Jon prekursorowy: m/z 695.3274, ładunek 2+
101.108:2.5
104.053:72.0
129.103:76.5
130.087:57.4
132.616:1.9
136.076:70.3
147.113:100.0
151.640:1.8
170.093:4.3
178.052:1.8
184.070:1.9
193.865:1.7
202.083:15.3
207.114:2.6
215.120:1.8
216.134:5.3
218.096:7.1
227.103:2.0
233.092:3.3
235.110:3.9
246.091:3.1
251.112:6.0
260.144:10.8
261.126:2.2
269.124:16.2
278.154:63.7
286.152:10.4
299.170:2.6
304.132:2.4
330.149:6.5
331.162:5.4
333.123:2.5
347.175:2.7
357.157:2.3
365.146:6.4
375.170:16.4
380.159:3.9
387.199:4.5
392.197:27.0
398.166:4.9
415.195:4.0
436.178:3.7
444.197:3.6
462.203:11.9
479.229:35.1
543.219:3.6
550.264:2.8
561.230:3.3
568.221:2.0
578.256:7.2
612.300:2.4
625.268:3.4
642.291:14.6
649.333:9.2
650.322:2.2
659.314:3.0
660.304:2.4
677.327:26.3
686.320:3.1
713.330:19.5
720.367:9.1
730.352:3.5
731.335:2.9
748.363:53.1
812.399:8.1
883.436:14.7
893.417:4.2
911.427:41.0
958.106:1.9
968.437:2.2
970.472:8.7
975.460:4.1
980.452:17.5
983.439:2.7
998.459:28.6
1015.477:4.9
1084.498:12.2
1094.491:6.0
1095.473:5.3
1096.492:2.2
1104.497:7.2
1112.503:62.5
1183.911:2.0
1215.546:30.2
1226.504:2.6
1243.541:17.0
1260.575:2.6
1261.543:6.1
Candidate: EREYVAYSNMK, probability 99%
Modified residues: none; Molecular formula: C60H92N16O20S; Error: +0.6 ppm; Explained intensity: 90%; Bonds covered: 9 of 10; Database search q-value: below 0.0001; Source protein: Enoyl-CoA hydratase/isomerase domain-containing protein (LtaPh_3633800, A0A640KUU3); Location: 636-646; Order taken from the database: E1-R2
Peak annotations:
ion	m/z
y(1)	147.113
y(1)-H2O	129.103
immonium M	104.053
immonium Y	136.076
y(2)	278.154
b(9)	1112.503
y(1)-NH3	130.087
b(6)	748.363
b(7)	911.427
y(4)	479.229
a(10)	1215.546
b(8)	998.459
y(3)	392.197
b(5)	677.327
y(6)	713.330
b(8)-H2O	980.452
b(10)	1243.541
y(3)-NH3	375.170
b(2)-NH3	269.124
int(SN)	202.083
a(7)	883.436
y(5)	642.291
y(4)-NH3	462.203
y(2)-H2O	260.144
b(2)	286.152
a(5)	649.333
a(6)	720.367
y(7)	812.399
y(9)	1104.497
b(4)	578.256
int(NM-CO)	218.096
int(YSN)	365.146
b(9)-H2O	1094.491
b(9)-NH3	1095.473
b(3)-NH3	398.166
a(3)	387.199
b(7)-H2O	893.417
y(8)	975.460
b(3)	415.195
int(AY)	235.110
b(6)-H2O	730.352
y(5)-NH3	625.268
b(4)-NH3	561.230
parent-H2O++	686.320
int(NM)	246.091
b(5)-H2O	659.314
b(6)-NH3	731.335
a(4)	550.264
int(AY-CO)	207.114
int(SNM)	333.123
immonium K	101.108
b(5)-NH3	660.304
y(2)-NH3	261.126
int(SN-H2O)	184.070

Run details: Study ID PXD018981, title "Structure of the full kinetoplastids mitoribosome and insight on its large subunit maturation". The study covers Leishmania tarentolae and Trypanosoma cruzi cruzi. Proteins were digested with trypsin. Note that the instrument was Q Exactive.